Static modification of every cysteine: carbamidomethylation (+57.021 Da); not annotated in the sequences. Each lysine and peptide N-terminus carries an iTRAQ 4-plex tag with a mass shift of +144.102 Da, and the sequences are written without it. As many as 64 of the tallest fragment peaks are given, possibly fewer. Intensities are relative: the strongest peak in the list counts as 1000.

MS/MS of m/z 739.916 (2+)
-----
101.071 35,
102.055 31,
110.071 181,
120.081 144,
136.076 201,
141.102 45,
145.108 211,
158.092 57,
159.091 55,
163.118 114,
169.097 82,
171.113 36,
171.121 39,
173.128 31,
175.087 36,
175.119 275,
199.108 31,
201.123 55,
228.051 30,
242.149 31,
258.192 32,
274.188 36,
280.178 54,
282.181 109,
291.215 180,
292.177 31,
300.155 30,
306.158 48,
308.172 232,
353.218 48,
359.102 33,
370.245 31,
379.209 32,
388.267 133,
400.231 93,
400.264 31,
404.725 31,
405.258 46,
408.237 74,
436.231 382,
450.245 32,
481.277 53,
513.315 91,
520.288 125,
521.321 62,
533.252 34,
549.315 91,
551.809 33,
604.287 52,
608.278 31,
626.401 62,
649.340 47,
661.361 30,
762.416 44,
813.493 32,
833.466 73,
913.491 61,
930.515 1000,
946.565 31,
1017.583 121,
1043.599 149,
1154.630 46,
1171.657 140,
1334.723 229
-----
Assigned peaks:
mz,ion
101.071,imm Q
120.081,imm F
136.076,imm Y
141.102,int PA-CO
145.108,cleaved tag
158.092,y_1-NH3
169.097,int PA
175.119,y_1
242.149,int QI
280.178,a_1
282.181,int IPA
308.172,b_1
353.218,int PALA
379.209,y_3
408.237,a_2
436.231,b_2
450.245,y_4
481.277,int PALAQ
521.321,a_3
549.315,b_3
649.340,y_6
833.466,y_8
913.491,y_9-NH3
930.515,y_9
1043.599,y_10
1154.630,y_11-NH3
1171.657,y_11
Likeliest peptide: YQIPALAQAGFR - firm, 99%
Modified residues: only the fixed ones | Intensity explained: 62% | Bonds covered: 8 of 11 | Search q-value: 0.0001 | Species: Mus musculus | Residues whose order the peaks leave open: A5-L6, A7-Q8, G10-F11

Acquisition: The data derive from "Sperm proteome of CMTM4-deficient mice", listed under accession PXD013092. The sample is from Mus musculus. Recorded for this sample: material: sperm; itraq mix: Cmtm4 knockout and wild type. The sample was digested using trypsin. Acquired on Q Exactive.